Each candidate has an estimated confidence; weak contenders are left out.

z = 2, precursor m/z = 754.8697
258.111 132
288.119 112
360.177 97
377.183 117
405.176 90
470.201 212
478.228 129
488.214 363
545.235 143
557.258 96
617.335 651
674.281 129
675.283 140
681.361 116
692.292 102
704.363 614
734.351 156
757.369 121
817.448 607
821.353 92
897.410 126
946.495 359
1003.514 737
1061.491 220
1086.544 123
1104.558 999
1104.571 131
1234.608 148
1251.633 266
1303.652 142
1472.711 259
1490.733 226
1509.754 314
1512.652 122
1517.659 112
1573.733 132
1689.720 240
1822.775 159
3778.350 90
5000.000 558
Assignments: 617.335 (y5); 704.363 (y6); 817.448 (y7); 946.495 (y8); 1003.514 (y9); 1104.558 (y10); 1251.633 (y11); 258.111 (b3); 405.176 (b4); 692.292 (b7); 1086.544 (y10-H2O); 1234.608 (y11-NH3); 488.214 (b5-H2O); 545.235 (b6-H2O); 674.281 (b7-H2O); 377.183 (a4); 288.119 (internal TGE)
Peptide call: EGAFTGEISPEMLK (0.99)
Formula: C66H105N15O23S
Calculated monoisotopic mass: 1507.7228 Da
Precursor error: +1.3 ppm
Cleavages seen: 7 of 13

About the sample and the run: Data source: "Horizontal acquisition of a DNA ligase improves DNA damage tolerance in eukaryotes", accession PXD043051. The biological source of the sample is Adineta vaga. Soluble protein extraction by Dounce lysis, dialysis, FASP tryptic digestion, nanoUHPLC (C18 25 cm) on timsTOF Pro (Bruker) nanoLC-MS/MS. Recorded for this sample: material: whole animal soluble protein extract. Cleavage enzyme: trypsin. Which instrument? timsTOF Pro.